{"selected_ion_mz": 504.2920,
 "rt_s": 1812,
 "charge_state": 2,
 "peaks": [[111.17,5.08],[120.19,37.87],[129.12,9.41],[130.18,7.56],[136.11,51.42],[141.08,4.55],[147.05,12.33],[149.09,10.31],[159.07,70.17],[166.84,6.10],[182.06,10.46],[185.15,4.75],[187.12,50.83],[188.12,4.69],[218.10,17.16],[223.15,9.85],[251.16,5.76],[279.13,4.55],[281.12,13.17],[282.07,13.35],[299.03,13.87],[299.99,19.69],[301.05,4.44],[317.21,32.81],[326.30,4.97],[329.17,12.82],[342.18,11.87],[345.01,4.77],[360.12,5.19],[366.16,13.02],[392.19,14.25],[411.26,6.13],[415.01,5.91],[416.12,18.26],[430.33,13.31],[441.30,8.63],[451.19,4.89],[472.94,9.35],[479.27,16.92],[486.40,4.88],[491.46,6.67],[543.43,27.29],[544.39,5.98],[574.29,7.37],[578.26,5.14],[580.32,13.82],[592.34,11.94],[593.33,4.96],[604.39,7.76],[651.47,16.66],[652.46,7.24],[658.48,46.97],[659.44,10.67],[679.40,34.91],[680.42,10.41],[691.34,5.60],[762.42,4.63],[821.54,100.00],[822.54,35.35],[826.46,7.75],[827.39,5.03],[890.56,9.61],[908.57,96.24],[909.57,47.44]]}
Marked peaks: y1 = 147.05 | y2 = 218.10 | y3 = 317.21 | y4 = 430.33 | y5 = 543.43 | y6 = 658.48 | y7 = 821.54 | y7^2+ = 411.26 | y8 = 908.57 | b2 = 187.12 | b5 = 578.26 | b6 = 691.34 | y1-H2O = 129.12 | y8-H2O = 890.56 | a2 = 159.07 | a7 = 762.42 | Y immonium = 136.11 | y5 isotope = 544.39 | y6 isotope = 659.44 | y7 isotope = 822.54 | y8 isotope = 909.57
Putative peptide: VSYDLIVAK (confidence 0.99)
Elemental formula: C47H78N10O14 | Calculated mass: 1006.5699 Da | Mass error: -0.4 ppm | Share of listed intensity explained: 60% | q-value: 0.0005 | Protein's organism: Ruminiclostridium cellulolyticum | Precursor neutral mass: 1006.569 Da | Peptide ends: one end was not made by the enzyme | Residues whose order the peaks leave open: none

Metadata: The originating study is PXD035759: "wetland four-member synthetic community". Experimental condition: organism: Ruminiclostridium cellulolyticum + Desulfovibrio vulgaris + Methanospirillum hungatei + Methanosaeta concilii; strain: H10 + Hildenborough + JF-1 + GP6; material: cells (quad-culture cell pellet); medium: modified VM medium with 10 g/L cellulose. Digest: trypsin. Mass spectrometer: LTQ Orbitrap Elite. Fragmentation method: HCD. Fragment tolerance: 0.5 m/z.